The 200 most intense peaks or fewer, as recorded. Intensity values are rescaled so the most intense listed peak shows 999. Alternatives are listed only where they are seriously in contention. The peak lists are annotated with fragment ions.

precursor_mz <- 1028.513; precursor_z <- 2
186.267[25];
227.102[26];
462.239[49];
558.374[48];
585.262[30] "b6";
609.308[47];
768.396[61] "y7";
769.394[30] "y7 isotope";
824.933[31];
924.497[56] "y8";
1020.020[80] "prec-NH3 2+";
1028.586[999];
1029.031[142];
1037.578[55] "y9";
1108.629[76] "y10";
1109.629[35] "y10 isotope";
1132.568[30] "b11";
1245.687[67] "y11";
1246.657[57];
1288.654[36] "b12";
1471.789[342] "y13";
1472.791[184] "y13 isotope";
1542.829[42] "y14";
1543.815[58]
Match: VANDNAPEHALRPGFLSTF (prob. 0.90)
Mods: none | Calculated mass: 2055.0174 Da | Share of listed intensity explained: 43% | Bonds covered: 7 of 18 | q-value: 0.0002 | Protein's organism: Homo sapiens | Termini: one end was not made by the enzyme

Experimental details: Species: Homo sapiens. Sample conditions: material: retinal pigment epithelium, organelle-enriched fraction; clinical group: no AMD (Minnesota Grading System stage 1). Proteolytic enzyme: trypsin. The spectra were recorded on Orbitrap Fusion Lumos.